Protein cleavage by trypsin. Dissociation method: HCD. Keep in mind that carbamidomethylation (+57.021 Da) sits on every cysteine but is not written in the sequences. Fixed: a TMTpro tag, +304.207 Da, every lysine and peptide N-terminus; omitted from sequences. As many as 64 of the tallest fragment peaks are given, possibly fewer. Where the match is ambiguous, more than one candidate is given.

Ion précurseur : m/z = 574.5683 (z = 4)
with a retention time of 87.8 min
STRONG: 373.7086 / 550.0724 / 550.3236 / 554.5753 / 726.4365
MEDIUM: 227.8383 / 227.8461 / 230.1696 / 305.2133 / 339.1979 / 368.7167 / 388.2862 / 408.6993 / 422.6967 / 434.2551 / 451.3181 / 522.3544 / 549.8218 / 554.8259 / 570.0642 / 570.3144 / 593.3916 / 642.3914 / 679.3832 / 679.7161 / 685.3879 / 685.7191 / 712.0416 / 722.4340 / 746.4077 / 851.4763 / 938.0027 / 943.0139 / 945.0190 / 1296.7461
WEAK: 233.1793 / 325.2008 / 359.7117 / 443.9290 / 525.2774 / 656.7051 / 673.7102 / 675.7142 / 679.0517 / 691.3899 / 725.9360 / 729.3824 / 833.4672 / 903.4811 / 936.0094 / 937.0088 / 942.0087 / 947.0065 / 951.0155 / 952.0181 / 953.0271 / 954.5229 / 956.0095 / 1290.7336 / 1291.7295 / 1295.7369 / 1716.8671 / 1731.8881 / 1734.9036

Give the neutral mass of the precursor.
By the relation M = (m/z − 1.00728) × 4, M is 2294.244 Da.

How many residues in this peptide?
12 residues long.

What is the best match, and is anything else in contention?
ESRS[+79.9663]PAKEEAAK
Conf.: very strong

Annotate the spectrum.
305.21 (whole tag), 339.20 (b(3)^2+), 373.71 (b(4)-H3PO4^2+), 422.70 (b(4)^2+), 434.26 (b(1)), 451.32 (y(1)), 522.35 (y(2)), 525.28 (b(8)^3+), 550.07 (parent-H3PO4^4+), 550.32 (parent-H3PO4^4+ isotope), 570.06 (parent-H2O^4+), 570.31 (parent-NH3^4+), 593.39 (y(3)), 642.39 (y(6)^2+), 691.39 (internal KEE), 722.43 (y(4)), 726.44 (y(8)^2+), 746.41 (b(4)-H3PO4), 833.47 (y(5)-H2O), 851.48 (y(5))

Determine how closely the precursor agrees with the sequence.
The m/z calculates to 574.5686, so the error is -0.5 ppm.

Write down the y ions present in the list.
y1, y2, y3, y4, y5, y6 and y8.

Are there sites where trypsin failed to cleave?
Count: 2. Location: after R3 and K7.

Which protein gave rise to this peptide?
Fibrosin-1-like protein (FBRSL1, Q9HCM7), residues 827 to 838.